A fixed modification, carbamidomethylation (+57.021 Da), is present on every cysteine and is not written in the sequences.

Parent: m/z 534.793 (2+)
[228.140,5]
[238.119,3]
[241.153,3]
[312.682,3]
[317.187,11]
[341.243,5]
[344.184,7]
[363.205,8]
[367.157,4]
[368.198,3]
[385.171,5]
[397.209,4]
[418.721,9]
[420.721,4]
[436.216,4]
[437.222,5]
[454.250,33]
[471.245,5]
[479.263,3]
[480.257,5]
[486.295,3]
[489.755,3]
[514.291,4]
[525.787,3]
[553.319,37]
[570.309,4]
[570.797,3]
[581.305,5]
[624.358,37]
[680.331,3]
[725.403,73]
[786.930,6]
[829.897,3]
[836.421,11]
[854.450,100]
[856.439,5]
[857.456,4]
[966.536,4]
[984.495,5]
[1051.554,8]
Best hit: TLETAVHAAR (confidence 99%)
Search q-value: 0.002
Protein match: Host cell attachment protein (CCNA_02604, A0A0H3CAZ2)
Cleavage: one end was not made by the enzyme
Order not fixed by the main ion series: T1-L2, A8-R10
Fragment assignments: y6^2 312.682; y3 317.187; b3 344.184; y7^2 363.205; y8-18^2 418.721; y4-17 437.222; y4 454.250; precursor-18^2 525.787; y5 553.319; y6 624.358; y7 725.403; y8-18 836.421; y8 854.450

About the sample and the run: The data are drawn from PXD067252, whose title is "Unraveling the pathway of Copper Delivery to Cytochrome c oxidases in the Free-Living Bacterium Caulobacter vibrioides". Organism(s): Caulobacter vibrioides NA1000. Recorded for this sample: strain: NA1000; material: whole cells. The digestion used trypsin. Instrument | timsTOF Pro.